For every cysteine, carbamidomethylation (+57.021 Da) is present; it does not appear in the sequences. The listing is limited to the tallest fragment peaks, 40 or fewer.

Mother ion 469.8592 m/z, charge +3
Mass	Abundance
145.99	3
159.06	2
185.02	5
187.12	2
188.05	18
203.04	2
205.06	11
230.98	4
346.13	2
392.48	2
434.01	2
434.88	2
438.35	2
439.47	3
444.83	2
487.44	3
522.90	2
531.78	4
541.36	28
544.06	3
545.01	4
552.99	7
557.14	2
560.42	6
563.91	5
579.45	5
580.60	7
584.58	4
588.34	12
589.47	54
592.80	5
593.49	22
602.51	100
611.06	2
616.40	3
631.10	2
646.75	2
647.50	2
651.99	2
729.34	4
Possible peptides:
1. DDDEGKHCFVW	0.99
PTMs: only the fixed ones | Calculated monoisotopic mass: 1406.5561 Da | Precursor error: -0.2 ppm | Matched intensity: 56%
Ions assigned:
205.06,y1 +W
531.78,y8^2
589.47,y9^2 +D
646.75,y10^2 +D
230.98,b2 +DD
602.51,b10^2
187.12,y1-H2O
188.05,y1-NH3
159.06,Imm-W

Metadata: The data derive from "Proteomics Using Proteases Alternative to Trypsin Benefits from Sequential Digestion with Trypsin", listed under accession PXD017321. This one is from Schizosaccharomyces pombe OY26. Conditions of this sample: strain: oy26; material: whole cell lysate; extract: in-gel digest with AspN. Protease for the digest: Asp-N. How were the spectra acquired? On LTQ Orbitrap Elite, using CID. Expect fragment mass errors of up to 0.5 m/z.